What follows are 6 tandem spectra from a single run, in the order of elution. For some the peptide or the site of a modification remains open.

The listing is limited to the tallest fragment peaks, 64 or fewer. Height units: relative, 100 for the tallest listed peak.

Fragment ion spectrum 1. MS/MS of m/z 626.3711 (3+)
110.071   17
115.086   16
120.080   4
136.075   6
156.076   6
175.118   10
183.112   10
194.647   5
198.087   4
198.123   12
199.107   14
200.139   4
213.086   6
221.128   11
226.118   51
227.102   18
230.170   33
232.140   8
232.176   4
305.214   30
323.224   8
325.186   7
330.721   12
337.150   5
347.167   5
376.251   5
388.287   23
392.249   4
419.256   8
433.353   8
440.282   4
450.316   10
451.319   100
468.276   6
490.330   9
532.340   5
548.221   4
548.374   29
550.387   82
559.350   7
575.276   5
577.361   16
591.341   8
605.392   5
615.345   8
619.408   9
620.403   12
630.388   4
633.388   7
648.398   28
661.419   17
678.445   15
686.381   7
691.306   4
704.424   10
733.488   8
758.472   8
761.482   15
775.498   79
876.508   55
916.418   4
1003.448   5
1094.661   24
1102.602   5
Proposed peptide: K(tmtpro)GSALDPEPQVK(tmtpro) (confidence 90%); else (tmtpro)-KGSALDPEPQVK(tmtpro) (confidence 10%)
Calculated mass: 1876.0915 Da
Backbone bonds with an ion: 9 of 11
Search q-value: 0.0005
Protein match: Heterochromatin protein 1-binding protein 3 (Hp1bp3, Q3TEA8)
Interpreted peaks (best match): internal PQ-CO = 198.123 | internal PE-CO = 199.107 | internal DP = 213.086 | internal PQ = 226.118 | internal PE = 227.102 | intact tag = 305.214 | internal PQV = 325.186 | y1 = 451.319 | b2 = 490.330 | y2 = 550.387 | b3-H2O = 559.350 | b3 = 577.361 | a4 = 620.403 | b4-H2O = 630.388 | b4 = 648.398 | y3-NH3 = 661.419 | y3 = 678.445 | a5 = 733.488 | y4-NH3 = 758.472 | b5 = 761.482 | y4 = 775.498 | b6 = 876.508 | b8 = 1102.602

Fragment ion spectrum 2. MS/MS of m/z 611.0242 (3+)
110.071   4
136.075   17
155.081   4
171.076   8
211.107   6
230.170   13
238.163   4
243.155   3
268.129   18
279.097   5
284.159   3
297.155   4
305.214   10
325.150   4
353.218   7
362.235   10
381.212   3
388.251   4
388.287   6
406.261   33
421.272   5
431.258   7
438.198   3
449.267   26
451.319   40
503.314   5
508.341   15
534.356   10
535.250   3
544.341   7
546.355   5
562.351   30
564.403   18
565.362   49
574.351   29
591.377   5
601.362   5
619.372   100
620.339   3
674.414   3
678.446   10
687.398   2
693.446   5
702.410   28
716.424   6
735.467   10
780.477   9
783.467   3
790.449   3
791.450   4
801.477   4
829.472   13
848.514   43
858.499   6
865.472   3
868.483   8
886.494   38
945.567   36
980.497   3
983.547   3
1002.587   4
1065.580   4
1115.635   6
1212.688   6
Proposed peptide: (tmtpro)-GSLGPP(ox)GPP(ox)GLGGK(tmtpro) (confidence 75%)
Interpreted peaks: internal GP = 155.081 | internal P(ox)G = 171.076 | internal PP(ox) = 211.107 | internal GPP(ox) = 268.129 | internal P(ox)GL = 284.159 | intact tag = 305.214 | internal GPP(ox)G = 325.150 | b1 = 362.235 | internal LGPP(ox) = 381.212 | a2 = 421.272 | b2-H2O = 431.258 | internal P(ox)GPP(ox)G = 438.198 | b2 = 449.267 | y1 = 451.319 | y2 = 508.341 | a3 = 534.356 | internal PP(ox)GPP(ox)G = 535.250 | b3-H2O = 544.341 | b3 = 562.351 | y3 = 565.362 | a4 = 591.377 | b4-H2O = 601.362 | b4 = 619.372 | y4 = 678.446 | b5 = 716.424 | y5 = 735.467 | a6 = 801.477 | b6 = 829.472 | y6 = 848.514 | a7 = 858.499 | b7-H2O = 868.483 | b7 = 886.494 | y7 = 945.567 | b8 = 983.547 | y8 = 1002.587 | y9 = 1115.635 | y10 = 1212.688

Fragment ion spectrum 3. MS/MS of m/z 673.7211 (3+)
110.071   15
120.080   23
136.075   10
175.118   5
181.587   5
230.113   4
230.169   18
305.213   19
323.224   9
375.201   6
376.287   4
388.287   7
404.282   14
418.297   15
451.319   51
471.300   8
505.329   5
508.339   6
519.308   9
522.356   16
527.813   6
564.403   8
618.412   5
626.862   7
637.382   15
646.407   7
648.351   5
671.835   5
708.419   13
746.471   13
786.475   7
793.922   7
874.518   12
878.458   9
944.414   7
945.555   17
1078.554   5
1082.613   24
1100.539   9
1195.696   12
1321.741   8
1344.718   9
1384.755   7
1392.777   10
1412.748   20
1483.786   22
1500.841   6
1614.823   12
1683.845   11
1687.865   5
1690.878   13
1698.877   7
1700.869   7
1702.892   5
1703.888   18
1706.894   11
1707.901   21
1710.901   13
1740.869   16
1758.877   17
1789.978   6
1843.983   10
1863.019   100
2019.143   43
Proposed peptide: (tmtpro)-VDELTTDLEILK(tmtpro) and a sodium ion in place of a proton (+21.982 Da), position not fixed by the fragments (confidence 40%)
Interpreted peaks: intact tag = 305.213 | a1 = 376.287 | b1 = 404.282 | y1 = 451.319 | b2 = 519.308 | y2 = 564.403 | b3 = 648.351 | b7 = 1100.539 | y10 = 1500.841 | parent = 2019.143

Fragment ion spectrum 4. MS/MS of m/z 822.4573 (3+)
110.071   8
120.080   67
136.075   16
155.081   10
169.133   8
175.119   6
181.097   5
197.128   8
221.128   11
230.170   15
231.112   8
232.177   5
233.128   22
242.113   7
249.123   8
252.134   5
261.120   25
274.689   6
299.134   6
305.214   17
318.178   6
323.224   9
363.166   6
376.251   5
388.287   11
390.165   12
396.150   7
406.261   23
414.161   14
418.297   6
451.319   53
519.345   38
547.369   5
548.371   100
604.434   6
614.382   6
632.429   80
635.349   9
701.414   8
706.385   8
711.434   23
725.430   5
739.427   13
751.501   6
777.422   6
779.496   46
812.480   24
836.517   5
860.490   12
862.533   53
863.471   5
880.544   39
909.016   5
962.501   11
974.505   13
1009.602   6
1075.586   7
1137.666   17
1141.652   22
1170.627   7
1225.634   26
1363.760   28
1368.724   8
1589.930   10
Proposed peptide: (tmtpro)-TLLFTFNVPGSGN(deam)TYPK(tmtpro) (confidence 90%)
Calculated mass: 2464.3499 Da
Backbone bonds with an ion: 11 of 16
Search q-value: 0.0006
Protein match: PAT complex subunit CCDC47 (Ccdc47, Q9D024)
Interpreted peaks: imm F = 120.080 | imm Y = 136.075 | internal PG = 155.081 | internal VP-CO = 169.133 | internal VP = 197.128 | internal FT-CO = 221.128 | internal FT-H2O = 231.112 | internal PGS = 242.113 | internal FT = 249.123 | y2^2 = 274.689 | internal PGSG = 299.134 | intact tag = 305.214 | internal TFN = 363.166 | b1 = 406.261 | internal PGSGN(deam) = 414.161 | y1 = 451.319 | b2 = 519.345 | y2 = 548.371 | a3 = 604.434 | b3 = 632.429 | y3 = 711.434 | a4 = 751.501 | b4 = 779.496 | y4 = 812.480 | b5-H2O = 862.533 | b5 = 880.544 | b6-H2O = 1009.602 | b7 = 1141.652 | y9 = 1225.634

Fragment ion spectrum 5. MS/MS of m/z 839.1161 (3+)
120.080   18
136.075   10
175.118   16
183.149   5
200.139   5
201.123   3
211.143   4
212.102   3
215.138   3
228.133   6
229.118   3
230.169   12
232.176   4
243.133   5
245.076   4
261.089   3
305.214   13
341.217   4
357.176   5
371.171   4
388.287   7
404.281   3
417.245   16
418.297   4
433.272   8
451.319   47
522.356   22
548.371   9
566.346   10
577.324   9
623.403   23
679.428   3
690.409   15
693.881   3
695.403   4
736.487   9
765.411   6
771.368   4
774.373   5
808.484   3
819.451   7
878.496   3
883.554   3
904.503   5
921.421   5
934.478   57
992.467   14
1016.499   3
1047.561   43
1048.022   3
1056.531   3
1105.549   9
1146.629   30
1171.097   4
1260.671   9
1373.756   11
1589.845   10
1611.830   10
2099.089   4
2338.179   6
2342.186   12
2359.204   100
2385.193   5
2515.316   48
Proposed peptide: (tmtpro)-VQSGLDLFTVLLEQNDLER + a sodium ion in place of a proton (+21.982 Da) (site open) (confidence 40%)
Interpreted peaks: imm F = 120.080 | y1 = 175.118 | intact tag = 305.214 | b1 = 404.281 | y3 = 417.245 | y6 = 774.373 | y8 = 1016.499 | y18-NH3^2 = 1048.022 | y18^2 = 1056.531 | y13 = 1589.845 | b16 = 2099.089 | parent = 2515.316

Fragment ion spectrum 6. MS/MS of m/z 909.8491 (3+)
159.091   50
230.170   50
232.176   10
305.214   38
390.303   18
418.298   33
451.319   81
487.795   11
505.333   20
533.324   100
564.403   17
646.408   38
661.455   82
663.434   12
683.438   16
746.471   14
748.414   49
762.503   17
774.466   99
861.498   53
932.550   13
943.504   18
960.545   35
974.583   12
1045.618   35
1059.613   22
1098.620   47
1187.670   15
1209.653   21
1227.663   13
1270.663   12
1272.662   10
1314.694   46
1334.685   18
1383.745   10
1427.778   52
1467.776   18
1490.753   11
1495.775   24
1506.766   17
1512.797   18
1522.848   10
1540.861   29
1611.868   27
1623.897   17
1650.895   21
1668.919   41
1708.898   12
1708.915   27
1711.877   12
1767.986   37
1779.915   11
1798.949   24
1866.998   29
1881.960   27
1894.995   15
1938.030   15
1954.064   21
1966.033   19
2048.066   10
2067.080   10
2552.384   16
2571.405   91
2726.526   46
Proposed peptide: (tmtpro)-LDLQWVQILSEGWATPLK(tmtpro) plus a sodium ion in place of a proton (+21.982 Da), site not determined (confidence 90%)
Interpreted peaks: imm W = 159.091 | intact tag = 305.214 | a1 = 390.303 | b1 = 418.298 | y1 = 451.319 | a2 = 505.333 | b2 = 533.324 | y2 = 564.403 | b3 = 646.408 | y3 = 661.455 | a4 = 746.471 | y4 = 762.503 | b4 = 774.466 | a5 = 932.550 | b5 = 960.545 | b6 = 1059.613 | b7 = 1187.670 | y8-H2O = 1209.653 | y8 = 1227.663 | y9 = 1314.694 | y10 = 1427.778 | y11-H2O = 1522.848 | y11 = 1540.861 | y12 = 1668.919 | b12 = 1708.915 | y13 = 1767.986 | a13 = 1866.998 | b13 = 1894.995 | a14 = 1938.030 | y14 = 1954.064 | b14 = 1966.033 | b15 = 2067.080

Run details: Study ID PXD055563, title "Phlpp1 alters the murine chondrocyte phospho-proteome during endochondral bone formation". The origin of the sample is Mus musculus. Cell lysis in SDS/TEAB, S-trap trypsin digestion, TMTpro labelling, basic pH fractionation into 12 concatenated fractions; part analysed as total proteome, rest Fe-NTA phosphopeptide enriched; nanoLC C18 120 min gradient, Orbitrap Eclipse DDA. Sample conditions: material: chondrocytes; extract: total protein (unenriched); fraction: 11. Digestion protease: trypsin.